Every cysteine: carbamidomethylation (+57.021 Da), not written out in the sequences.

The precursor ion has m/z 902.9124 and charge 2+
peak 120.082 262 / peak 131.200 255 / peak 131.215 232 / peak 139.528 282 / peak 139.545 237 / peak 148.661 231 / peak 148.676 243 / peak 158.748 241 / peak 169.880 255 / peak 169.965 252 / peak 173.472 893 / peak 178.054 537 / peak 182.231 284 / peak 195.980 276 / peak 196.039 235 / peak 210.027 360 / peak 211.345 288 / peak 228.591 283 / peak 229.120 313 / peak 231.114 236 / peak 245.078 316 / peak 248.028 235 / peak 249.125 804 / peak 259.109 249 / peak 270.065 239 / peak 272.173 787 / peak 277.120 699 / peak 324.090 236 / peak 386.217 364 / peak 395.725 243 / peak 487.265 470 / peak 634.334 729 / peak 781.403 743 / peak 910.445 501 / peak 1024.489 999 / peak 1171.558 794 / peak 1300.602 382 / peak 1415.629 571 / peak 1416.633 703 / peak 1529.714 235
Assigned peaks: {"272.173": "y2", "386.217": "y3", "487.265": "y4", "634.334": "y5", "781.403": "y6", "910.445": "y7", "1024.489": "y8", "1171.558": "y9", "1300.602": "y10", "1415.629": "y11", "277.120": "b2", "259.109": "b2-H2O", "249.125": "a2", "229.120": "internal LD", "245.078": "internal DE", "120.082": "immonium F", "1416.633": "y11 isotope"}
Candidates:
1. EFLDEFNEFFTNPR (very strong)
Chemical formula: C84H113N19O26
Calculated mass: 1803.8104 Da
Backbone bonds with an ion: 11 of 13

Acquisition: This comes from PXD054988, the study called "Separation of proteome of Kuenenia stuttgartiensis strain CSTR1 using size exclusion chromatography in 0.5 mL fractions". organism=Candidatus Kuenenia stuttgartensis. Conditions of this sample: run type: fraction series; strain: CSTR1; material: cell extract; extract: size exclusion fraction F18 (0.5 mL); fraction: F18. enzyme=trypsin. Fragmentation was carried out by HCD, with Orbitrap Fusion as the instrument.